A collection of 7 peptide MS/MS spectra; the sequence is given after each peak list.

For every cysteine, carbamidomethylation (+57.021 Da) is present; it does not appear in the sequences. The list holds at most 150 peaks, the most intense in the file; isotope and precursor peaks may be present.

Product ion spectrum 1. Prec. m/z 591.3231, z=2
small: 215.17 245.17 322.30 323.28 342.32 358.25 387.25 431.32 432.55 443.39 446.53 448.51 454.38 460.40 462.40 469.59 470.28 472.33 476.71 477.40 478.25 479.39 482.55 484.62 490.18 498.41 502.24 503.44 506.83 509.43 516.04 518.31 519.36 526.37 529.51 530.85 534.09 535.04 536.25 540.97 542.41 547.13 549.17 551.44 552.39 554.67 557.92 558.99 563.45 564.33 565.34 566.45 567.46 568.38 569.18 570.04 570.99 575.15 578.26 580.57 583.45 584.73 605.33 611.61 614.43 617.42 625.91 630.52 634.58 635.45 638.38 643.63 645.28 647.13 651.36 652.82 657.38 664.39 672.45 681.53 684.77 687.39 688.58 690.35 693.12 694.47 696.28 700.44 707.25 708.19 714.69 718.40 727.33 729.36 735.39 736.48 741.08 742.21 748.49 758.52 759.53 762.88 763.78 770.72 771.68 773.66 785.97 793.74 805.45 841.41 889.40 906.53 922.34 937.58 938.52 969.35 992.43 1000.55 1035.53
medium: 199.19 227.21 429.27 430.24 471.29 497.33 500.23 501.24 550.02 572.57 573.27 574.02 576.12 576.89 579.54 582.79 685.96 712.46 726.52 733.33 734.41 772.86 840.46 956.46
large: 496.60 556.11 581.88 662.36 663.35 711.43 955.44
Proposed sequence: IIDEPPQELK, 99%
Precursor error: -2.0 ppm
Residues the ladder does not order: P6-L9
Marked peaks:
581.88: precursor-H2O²⁺
955.44: y8
711.43: y6
471.29: b4
500.23: y4-NH3
956.46: y8 isotope
712.46: y6 isotope
840.46: y7
227.21: b2
199.19: a2
342.32: b3
568.38: b5
614.43: y5
472.33: b4 isotope
841.41: y7 isotope
1035.53: b9

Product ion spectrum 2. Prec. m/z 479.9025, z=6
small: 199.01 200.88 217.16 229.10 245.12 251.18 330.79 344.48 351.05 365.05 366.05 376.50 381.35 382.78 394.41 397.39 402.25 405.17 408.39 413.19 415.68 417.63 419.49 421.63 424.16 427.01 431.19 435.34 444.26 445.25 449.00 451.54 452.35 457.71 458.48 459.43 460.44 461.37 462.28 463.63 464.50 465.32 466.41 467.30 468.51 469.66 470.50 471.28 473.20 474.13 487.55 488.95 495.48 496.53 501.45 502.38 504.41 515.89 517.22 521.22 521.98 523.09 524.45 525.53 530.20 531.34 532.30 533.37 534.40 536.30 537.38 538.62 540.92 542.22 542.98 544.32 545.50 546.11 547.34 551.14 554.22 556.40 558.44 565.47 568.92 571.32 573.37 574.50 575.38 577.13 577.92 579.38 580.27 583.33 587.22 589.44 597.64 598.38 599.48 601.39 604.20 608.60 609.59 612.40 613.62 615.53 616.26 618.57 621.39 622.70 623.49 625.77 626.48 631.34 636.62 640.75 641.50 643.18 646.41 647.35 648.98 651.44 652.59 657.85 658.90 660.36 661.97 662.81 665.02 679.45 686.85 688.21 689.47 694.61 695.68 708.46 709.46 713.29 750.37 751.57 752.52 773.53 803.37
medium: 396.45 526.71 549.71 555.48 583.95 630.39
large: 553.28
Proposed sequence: IDESVLHHVDVQNPHSFEMKDLER, 99%
Precursor error: -1.8 ppm
Residues the ladder does not order: I1-V5, L6-E18, M19-K20, D21-R24
Marked peaks:
396.45: y6²⁺
532.30: y4
544.32: b5
533.37: y4 isotope
545.50: b5 isotope

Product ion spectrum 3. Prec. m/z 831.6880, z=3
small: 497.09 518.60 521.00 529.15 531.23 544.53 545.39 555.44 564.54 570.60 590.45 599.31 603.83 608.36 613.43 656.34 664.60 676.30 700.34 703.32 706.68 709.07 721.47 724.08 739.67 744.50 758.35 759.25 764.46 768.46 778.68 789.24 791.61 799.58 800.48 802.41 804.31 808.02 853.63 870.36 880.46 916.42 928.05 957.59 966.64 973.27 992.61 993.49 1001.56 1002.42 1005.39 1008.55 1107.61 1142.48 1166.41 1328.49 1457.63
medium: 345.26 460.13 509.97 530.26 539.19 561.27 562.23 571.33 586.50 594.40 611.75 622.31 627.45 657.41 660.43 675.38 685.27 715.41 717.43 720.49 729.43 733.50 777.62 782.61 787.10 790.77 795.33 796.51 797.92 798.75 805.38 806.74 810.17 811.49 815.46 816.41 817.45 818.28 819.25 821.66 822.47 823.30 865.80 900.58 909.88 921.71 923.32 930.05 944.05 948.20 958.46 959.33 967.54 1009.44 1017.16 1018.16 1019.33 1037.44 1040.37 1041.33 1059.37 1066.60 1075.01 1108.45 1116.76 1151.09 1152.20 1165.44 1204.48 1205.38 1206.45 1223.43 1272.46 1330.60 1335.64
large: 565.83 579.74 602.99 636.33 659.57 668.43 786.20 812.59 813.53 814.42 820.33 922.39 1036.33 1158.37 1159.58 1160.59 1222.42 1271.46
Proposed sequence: TCACSHINDVIGENSCNTDGLR, 99%
Precursor error: -2.3 ppm
Residues the ladder does not order: T1-S5, H6-D9, S15-C16, G20-R22
Marked peaks:
1271.46: b11
1222.42: y11
636.33: b11²⁺
1158.37: b10
579.74: b10²⁺
1036.33: y9
786.20: b14²⁺
922.39: y8
668.43: y12²⁺
1272.46: b11 isotope
1075.01: b19²⁺
729.43: b13²⁺
1223.43: y11 isotope
675.38: y6
530.26: b9²⁺
611.75: y11²⁺
1037.44: y9 isotope
923.32: y8 isotope
561.27: y5
460.13: y4
1165.44: y10
345.26: y3
1041.33: b9-H2O
1059.37: b9
909.88: b16²⁺
1328.49: b12
1457.63: b13
676.30: y6 isotope
664.60: b12²⁺
1008.55: b18-H2O²⁺
1166.41: y10 isotope
957.59: y17²⁺

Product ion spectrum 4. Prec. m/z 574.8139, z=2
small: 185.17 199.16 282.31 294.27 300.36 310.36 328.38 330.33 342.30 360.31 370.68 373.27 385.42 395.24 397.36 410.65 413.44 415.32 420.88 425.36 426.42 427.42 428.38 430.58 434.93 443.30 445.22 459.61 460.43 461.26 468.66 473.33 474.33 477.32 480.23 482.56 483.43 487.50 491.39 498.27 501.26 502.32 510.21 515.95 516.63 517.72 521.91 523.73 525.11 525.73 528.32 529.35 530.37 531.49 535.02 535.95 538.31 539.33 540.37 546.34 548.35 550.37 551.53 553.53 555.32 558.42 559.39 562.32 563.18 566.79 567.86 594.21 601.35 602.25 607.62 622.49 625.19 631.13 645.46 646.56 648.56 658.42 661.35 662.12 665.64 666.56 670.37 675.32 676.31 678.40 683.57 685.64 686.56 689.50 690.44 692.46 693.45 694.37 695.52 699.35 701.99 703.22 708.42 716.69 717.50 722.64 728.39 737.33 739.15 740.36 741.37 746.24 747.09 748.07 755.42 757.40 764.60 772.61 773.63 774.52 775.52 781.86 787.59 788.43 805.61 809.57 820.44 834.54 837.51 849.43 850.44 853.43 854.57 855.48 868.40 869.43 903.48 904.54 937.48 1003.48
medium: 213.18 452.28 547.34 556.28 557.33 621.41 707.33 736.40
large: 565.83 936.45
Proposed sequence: VLSIDPTEFK, 99%
Precursor error: +0.7 ppm
Residues the ladder does not order: V1-L2, P6-E8, F9-K10
Marked peaks:
565.83: precursor-H2O²⁺
936.45: y8
736.40: y6
621.41: y5
213.18: b2
937.48: y8 isotope
849.43: y7
528.32: b5
185.17: a2
395.24: b4-H2O
855.48: b8
737.33: y6 isotope
294.27: y2
529.35: b5 isotope
622.49: y5 isotope
850.44: y7 isotope

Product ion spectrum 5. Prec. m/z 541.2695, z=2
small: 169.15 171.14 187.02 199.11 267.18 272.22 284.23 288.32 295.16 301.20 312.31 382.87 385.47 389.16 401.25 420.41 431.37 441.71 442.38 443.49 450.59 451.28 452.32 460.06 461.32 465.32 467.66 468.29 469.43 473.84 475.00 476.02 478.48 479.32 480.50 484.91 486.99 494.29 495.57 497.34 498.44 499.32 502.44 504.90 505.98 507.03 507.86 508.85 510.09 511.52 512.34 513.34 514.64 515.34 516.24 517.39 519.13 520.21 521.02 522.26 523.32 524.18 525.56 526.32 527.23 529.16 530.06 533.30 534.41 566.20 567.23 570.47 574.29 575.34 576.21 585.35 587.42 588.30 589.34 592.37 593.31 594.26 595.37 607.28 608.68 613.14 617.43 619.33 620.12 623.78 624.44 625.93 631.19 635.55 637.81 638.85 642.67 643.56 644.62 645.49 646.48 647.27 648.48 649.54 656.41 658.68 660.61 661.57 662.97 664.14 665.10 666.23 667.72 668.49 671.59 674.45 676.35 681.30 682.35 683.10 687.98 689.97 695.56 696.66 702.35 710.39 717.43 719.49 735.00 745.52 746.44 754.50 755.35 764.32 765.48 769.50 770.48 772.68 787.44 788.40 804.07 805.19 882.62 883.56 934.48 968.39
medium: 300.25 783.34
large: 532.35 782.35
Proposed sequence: LWTDDYLR, 99%
Precursor error: +0.4 ppm
Residues the ladder does not order: D5-R8
Marked peaks:
532.35: precursor-H2O²⁺
782.35: y6
300.25: b2
783.34: y6 isotope
272.22: a2
681.30: y5
566.20: y4
484.91: y7²⁺
401.25: b3
682.35: y5 isotope

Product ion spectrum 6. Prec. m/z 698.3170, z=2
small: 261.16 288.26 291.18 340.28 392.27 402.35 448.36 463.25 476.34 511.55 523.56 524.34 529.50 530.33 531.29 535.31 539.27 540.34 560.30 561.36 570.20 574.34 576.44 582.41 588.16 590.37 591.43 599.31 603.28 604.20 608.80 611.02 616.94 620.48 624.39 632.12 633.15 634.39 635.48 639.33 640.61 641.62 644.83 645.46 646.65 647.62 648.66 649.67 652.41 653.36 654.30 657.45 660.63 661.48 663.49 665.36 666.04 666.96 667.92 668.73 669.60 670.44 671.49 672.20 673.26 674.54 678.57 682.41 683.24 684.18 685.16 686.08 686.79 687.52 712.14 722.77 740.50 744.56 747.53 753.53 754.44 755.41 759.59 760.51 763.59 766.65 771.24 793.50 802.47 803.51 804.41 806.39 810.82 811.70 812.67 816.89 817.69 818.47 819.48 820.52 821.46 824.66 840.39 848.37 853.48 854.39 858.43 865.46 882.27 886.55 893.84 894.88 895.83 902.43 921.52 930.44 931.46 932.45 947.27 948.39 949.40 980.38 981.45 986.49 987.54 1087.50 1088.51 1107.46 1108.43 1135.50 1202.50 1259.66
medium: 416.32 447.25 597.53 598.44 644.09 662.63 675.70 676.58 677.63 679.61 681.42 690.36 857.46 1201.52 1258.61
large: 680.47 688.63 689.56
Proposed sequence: HGNTEYYDQIR, 99%
Precursor error: -1.5 ppm
Residues the ladder does not order: I10-R11
Marked peaks:
416.32: y3
1258.61: y10
857.46: y6
1201.52: y9
1087.50: y8
986.49: y7
980.38: b8
1202.50: y9 isotope
1259.66: y10 isotope
531.29: y4
539.27: b5
288.26: y2
858.43: y6 isotope
1088.51: y8 isotope
987.54: y7 isotope
291.18: b3-H2O
865.46: b7
848.37: b7-NH3
392.27: b4-H2O
540.34: b5 isotope

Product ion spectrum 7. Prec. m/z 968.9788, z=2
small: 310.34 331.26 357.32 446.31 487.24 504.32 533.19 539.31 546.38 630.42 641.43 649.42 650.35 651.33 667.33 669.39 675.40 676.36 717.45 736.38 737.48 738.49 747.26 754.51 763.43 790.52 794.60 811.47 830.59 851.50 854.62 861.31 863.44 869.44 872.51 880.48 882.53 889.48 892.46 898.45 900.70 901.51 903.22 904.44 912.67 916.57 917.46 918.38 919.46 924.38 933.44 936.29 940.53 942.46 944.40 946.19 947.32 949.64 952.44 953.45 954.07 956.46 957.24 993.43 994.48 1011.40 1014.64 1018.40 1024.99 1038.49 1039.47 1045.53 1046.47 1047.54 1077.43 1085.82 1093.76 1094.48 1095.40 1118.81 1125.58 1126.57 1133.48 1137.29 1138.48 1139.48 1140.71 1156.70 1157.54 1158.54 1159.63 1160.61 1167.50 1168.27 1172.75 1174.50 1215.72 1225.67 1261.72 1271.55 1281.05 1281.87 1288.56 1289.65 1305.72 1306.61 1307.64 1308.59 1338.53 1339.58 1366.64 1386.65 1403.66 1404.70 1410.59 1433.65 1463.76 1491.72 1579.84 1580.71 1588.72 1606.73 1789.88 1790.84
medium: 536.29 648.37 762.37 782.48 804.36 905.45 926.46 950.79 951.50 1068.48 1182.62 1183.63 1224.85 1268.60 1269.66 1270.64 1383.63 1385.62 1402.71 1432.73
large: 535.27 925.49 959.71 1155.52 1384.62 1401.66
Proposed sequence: AGGVIEAAISYTGDVSDPSK, 99%
Precursor error: +0.3 ppm
Residues the ladder does not order: A1-E6, P18-K20
Marked peaks:
959.71: precursor-H2O²⁺
1155.52: y11
1068.48: y10
782.48: b9
1268.60: y12
804.36: y8
905.45: y9
1339.58: y13
669.39: b8
1606.73: b17
869.44: b10
1404.70: b15
754.51: a9
1491.72: b16
1410.59: y14
331.26: y3
1156.70: y11 isotope
1305.72: b14
446.31: y4
747.26: y7
533.19: y5
641.43: a8
1588.72: b17-H2O
1463.76: a16
851.50: b10-H2O

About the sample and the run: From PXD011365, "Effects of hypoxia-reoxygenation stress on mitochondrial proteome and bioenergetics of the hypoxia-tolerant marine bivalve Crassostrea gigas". Organism of origin: Magallana gigas. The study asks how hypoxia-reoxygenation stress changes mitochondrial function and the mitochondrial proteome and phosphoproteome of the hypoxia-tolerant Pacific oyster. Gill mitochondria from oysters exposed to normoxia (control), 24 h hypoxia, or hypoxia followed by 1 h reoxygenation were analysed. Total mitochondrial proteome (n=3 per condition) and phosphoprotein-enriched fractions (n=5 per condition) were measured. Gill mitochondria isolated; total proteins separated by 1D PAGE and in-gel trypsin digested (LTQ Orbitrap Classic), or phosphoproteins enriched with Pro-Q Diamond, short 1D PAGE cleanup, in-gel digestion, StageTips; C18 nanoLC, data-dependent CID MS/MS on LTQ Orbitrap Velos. Digestion: trypsin. Fragment tolerance: 0.5 m/z.